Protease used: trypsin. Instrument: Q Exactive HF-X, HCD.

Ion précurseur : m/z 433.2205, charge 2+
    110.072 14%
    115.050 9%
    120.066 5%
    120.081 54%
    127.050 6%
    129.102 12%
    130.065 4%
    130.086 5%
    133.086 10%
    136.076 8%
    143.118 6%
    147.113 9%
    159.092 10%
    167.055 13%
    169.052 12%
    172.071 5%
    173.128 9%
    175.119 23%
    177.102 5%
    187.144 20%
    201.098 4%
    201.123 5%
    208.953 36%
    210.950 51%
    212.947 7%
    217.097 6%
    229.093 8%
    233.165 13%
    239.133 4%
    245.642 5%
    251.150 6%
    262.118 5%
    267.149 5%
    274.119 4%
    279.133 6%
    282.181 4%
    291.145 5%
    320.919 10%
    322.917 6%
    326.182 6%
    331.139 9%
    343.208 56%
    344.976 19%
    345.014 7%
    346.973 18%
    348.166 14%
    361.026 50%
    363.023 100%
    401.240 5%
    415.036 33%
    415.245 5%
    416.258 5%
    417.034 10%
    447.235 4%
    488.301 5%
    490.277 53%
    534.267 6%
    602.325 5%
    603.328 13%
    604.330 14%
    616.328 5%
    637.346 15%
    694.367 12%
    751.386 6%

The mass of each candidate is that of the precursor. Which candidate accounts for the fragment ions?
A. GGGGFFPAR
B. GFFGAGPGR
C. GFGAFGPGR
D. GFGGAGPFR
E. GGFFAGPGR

Option A. Series b and y, matched ions: 10 for A, 1 for B, 4 for C, 3 for D and 5 for E.

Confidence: 99%
Labelled peaks: b2 at 115.050; Imm-F at 120.081; b3 at 172.071; y1 at 175.119; a4 at 201.098; b4 at 229.093; y4++ at 245.642; int. GGF at 262.118; y3-NH3 at 326.182; y3 at 343.208; y4 at 490.277; y5 at 637.346; y6 at 694.367; y7 at 751.386